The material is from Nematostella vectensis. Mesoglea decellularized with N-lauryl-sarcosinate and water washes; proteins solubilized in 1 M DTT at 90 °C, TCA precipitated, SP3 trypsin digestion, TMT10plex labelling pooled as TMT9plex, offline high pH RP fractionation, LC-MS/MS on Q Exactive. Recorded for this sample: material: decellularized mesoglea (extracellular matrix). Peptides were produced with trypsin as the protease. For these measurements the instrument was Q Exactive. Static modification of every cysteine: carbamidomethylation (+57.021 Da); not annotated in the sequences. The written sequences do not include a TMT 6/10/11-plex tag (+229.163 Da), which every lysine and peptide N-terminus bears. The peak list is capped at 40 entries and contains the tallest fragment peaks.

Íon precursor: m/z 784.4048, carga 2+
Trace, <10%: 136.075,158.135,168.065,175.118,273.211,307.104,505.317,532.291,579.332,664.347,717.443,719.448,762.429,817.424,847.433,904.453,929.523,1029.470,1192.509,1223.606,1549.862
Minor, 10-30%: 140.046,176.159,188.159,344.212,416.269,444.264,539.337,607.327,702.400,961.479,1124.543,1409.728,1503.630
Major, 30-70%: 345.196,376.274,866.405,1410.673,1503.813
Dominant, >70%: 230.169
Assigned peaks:
ion	m/z
y1	376.274
y2	539.337
y3	702.400
y4	817.424
y5	904.453
y6	961.479
y7	1124.543
y8	1223.606
b1	345.196
b2	444.264
b3	607.327
b4	664.347
b6	866.405
b7	1029.470
a2	416.269
a3	579.332
Imm-Y	136.075
intact tag	230.169
Suggested sequence: DVYGSDYYK
Match probability: 0.99
Modified residues: only the fixed ones
Intensity explained: 62%
Neutral mass: 1566.795 Da